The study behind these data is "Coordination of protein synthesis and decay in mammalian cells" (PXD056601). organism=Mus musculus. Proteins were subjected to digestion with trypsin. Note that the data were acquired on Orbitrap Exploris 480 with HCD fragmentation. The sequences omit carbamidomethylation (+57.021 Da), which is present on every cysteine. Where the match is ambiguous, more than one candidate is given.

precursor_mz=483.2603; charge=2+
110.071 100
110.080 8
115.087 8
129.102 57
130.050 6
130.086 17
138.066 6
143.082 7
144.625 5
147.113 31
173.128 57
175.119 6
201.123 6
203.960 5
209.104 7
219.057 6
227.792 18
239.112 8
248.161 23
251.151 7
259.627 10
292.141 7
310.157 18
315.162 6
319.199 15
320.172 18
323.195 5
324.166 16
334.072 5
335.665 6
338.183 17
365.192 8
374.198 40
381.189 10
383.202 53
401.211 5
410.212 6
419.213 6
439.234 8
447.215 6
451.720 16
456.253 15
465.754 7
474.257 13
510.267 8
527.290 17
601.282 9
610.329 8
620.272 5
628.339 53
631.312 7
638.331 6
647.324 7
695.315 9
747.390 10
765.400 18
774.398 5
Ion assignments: 110.071 = immonium H; 173.128 = a2; 129.102 = y1-H2O; 383.202 = y7++; 628.339 = y6; 374.198 = y7-H2O++; 147.113 = y1; 248.161 = y2; 320.172 = b3-H2O; 765.400 = y7; 130.086 = y1-NH3; 527.290 = y5; 338.183 = b3; 324.166 = b6++; 456.253 = y4; 319.199 = y3; 474.257 = p-H2O++; 747.390 = y7-H2O; 381.189 = int. TAHA; 610.329 = y6-H2O; 510.267 = b5; 239.112 = int. HT; 439.234 = b4; 209.104 = int. AH; 251.151 = int. LH; 647.324 = b6; 410.212 = b8++; 201.123 = b2; 315.162 = b6-H2O++; 401.211 = b8-H2O++
Candidate sequences:
- SLHTAHATK - confident, 99%
Modifications: none
Bonds covered: 7 of 8
Precursor neutral mass: 964.506 Da
Order not fixed by the main ion series: S1-L2